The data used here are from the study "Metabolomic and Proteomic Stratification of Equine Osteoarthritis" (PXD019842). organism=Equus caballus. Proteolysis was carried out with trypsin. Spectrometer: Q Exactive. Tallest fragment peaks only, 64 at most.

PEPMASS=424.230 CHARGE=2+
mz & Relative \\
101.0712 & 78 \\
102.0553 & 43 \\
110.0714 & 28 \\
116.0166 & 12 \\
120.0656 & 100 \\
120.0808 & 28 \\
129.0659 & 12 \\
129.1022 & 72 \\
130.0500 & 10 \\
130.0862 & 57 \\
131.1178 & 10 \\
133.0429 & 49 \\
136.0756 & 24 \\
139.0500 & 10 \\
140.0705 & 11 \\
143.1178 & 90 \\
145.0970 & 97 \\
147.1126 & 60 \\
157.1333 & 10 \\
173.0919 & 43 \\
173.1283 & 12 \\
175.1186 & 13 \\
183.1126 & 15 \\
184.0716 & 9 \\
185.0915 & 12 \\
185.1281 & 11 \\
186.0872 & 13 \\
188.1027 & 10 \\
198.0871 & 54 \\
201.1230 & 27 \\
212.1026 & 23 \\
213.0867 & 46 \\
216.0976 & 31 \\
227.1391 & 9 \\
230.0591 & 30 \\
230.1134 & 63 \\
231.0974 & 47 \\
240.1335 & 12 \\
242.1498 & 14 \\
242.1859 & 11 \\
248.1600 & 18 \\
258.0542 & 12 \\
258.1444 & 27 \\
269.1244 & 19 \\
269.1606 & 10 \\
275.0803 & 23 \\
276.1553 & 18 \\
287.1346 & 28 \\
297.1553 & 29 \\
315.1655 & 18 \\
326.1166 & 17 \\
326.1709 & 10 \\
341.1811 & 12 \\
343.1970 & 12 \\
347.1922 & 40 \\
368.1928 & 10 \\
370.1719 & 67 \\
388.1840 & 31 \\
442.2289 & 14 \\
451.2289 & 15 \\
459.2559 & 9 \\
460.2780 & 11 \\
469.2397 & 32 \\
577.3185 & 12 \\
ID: TANTVIQT (strong, 90%)
Mods: none; Theoretical neutral mass: 846.4447 Da; Intensity explained: 40%; Bond coverage: 4 of 7; Protein's organism: Equus caballus; Precursor neutral mass: 846.445 Da; Order not shown by the fragments: T1-A2, V5-Q7
Assignments: 120.0656 = y1; 460.2780 = y4; 173.0919 = b2; 287.1346 = b3; 388.1840 = b4; 102.0553 = y1-H2O; 230.1134 = y2-H2O; 231.0974 = y2-NH3; 343.1970 = y3-H2O; 269.1244 = b3-H2O; 370.1719 = b4-H2O; 469.2397 = b5-H2O; 145.0970 = a2; 297.1553 = internal NTV-H2O; 315.1655 = internal NTV; 101.0712 = imm Q